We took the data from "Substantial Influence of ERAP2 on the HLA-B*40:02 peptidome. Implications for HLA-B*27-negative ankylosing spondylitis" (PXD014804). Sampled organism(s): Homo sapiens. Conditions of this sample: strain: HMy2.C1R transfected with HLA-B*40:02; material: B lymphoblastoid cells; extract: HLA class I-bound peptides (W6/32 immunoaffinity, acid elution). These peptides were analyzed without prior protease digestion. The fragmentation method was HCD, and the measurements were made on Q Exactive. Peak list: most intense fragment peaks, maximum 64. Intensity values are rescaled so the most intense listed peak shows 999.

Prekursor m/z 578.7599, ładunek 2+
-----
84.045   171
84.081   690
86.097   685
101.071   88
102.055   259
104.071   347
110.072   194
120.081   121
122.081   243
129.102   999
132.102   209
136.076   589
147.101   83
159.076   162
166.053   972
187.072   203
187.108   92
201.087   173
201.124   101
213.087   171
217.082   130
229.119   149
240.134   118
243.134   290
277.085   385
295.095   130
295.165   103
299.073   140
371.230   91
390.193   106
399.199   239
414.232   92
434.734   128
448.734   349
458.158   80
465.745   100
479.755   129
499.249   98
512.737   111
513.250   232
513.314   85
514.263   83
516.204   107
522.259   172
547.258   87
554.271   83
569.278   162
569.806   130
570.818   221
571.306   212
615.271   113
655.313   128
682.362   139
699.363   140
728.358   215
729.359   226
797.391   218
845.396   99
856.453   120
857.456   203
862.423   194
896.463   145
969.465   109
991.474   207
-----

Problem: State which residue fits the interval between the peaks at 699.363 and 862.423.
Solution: Difference 163.060, in line with tyrosine (Y) (residue mass 163.063).

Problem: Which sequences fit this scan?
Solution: KELAEQYEM[Oxidation] (90%)

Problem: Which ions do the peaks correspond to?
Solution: E-H2O immonium 84.045; K-NH3 immonium 84.081; L/I immonium 86.097; Q immonium 101.071; E immonium 102.055; Y immonium 136.076; y1+ 166.053; b2-H2O+ 240.134; y2-H2O+ 277.085; y2+ 295.095; b3+ 371.230; y3+ 458.158; b5+ 571.306; b6+ 699.363; b7-NH3+ 845.396; b7+ 862.423; b8+ 991.474

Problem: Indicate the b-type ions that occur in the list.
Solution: b3, b5, b6, b7 and b8.

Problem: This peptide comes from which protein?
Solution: Dedicator of cytokinesis protein 2 (DOCK2, Q92608), residues 1302 to 1310.

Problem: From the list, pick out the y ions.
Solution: y1, y2 and y3.